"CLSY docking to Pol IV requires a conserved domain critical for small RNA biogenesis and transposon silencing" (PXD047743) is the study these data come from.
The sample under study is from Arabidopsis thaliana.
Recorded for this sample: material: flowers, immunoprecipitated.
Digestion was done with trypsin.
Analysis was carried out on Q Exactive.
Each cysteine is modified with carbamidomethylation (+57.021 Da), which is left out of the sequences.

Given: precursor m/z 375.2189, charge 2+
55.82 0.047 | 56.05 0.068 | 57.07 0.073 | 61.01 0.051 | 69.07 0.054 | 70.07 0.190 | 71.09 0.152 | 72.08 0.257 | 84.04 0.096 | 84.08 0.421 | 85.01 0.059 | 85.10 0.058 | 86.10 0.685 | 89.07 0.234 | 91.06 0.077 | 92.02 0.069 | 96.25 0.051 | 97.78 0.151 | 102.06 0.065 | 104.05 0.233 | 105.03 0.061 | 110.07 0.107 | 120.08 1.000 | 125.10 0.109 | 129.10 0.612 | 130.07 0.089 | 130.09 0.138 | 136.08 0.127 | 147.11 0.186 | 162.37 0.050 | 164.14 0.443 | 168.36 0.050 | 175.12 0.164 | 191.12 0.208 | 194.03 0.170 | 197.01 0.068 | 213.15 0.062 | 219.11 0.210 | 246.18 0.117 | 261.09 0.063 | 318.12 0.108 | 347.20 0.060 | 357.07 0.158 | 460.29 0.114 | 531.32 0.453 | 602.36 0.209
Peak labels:
72.08	Imm-V
120.08	Imm-F
175.12	y1
191.12	a2
219.11	b2
460.29	y4
531.32	y5
602.36	y6
Shortlist: {"FAAVSVR": "45%", "FAALATR": "15%", "other": "40%"}
Precursor neutral mass: 748.423 Da